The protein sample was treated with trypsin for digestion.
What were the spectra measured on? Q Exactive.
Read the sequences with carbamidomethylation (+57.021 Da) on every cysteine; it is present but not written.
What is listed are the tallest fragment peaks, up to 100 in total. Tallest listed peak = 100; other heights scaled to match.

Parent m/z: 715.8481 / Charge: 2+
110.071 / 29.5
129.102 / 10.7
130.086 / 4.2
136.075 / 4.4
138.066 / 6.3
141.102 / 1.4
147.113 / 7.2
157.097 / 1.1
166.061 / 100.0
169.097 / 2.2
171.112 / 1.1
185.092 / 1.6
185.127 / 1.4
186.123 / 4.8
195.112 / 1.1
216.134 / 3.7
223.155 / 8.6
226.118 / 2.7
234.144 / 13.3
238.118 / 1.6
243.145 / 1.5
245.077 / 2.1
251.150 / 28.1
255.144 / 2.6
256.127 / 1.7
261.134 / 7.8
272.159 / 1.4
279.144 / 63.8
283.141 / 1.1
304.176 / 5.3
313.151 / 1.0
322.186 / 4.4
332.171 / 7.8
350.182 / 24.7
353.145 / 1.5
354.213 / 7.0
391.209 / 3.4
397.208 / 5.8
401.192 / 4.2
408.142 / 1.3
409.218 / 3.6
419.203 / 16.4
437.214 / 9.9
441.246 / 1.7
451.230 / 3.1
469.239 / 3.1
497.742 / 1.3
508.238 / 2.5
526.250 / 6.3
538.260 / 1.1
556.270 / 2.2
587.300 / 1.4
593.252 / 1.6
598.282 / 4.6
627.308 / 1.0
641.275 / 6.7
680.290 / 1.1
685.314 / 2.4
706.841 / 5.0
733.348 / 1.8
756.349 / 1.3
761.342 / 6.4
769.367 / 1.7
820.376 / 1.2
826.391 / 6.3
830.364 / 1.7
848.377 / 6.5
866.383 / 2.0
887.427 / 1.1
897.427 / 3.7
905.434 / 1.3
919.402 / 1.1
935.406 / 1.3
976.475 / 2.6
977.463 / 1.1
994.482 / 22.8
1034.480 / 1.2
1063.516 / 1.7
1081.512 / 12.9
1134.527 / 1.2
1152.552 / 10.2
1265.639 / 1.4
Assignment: (+27.99)-HLASPAGKDEYSK
Match confidence: fairly confident
Elemental formula: C62H95N17O22
Calculated monoisotopic mass: 1429.6838 Da
Error: -1.5 ppm
Explained intensity: 87%
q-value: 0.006
Peak identities: 110.07 (imm. H); 129.10 (y1-H2O); 130.09 (y1-NH3); 136.08 (imm. Y); 138.07 (a1); 141.10 (int PA-CO); 147.11 (y1); 157.10 (int SP-CO); 166.06 (b1); 169.10 (int PA); 185.09 (int SP); 185.13 (int LA); 186.12 (int GK); 216.13 (y2-H2O); 226.12 (int PAG); 234.14 (y2); 238.12 (int ASP-H2O); 245.08 (int DE); 251.15 (a2); 256.13 (int ASP); 261.13 (b2-H2O); 272.16 (int LAS); 279.14 (b2); 313.15 (int SPAG); 322.19 (a3); 332.17 (b3-H2O); 350.18 (b3); 354.21 (int PAGK); 397.21 (y3); 408.14 (int DEY); 409.22 (a4); 419.20 (b4-H2O); 437.21 (b4); 469.24 (int PAGKD); 497.74 (y9 2+); 508.24 (y4-H2O); 526.25 (y4); 598.28 (int PAGKDE); 641.28 (y5); 706.84 (prec-H2O 2+); 769.37 (y6); 826.39 (y7); 887.43 (b9-H2O); 897.43 (y8); 976.48 (y9-H2O); 977.46 (y9-NH3); 994.48 (y9); 1034.48 (b10); 1081.51 (y10); 1152.55 (y11); 1265.64 (y12)